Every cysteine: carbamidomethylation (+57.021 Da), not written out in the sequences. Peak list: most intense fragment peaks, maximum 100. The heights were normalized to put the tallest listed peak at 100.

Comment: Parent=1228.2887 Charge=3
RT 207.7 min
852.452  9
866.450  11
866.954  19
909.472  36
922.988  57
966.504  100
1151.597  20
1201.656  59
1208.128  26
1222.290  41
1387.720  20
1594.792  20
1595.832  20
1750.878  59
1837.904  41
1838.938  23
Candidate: GMRPLAVLPDNITTDHLSPSNAIMLDSAAGEYLAK at M+1
Confidence: 45%
Competing matches: GMRPLAVLPDN[Deamidated]ITTDHLSPSNAIMLDSAAGEYLAK (prob. 10%)
Ion assignments (best match):
966.504: b18^2
1750.878: y17
922.988: b17^2
1222.290: precursor-NH3^3
1837.904: y18
909.472: y9
1594.792: b31^2
866.954: b16^2+i
866.450: b16^2

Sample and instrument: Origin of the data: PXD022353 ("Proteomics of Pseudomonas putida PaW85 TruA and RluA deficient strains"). The sample is from Pseudomonas putida KT2440. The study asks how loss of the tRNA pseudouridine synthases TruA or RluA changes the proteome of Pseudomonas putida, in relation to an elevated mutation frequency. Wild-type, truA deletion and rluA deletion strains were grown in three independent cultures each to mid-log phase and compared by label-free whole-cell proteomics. Recorded for this sample: strain: PaW85 (KT2440 isogenic); material: whole cells; genotype: wild type; medium: M9 glucose + casamino acids; time: mid-log phase. Proteins were cut into peptides with trypsin. Mass spectrometer used: LTQ Orbitrap XL.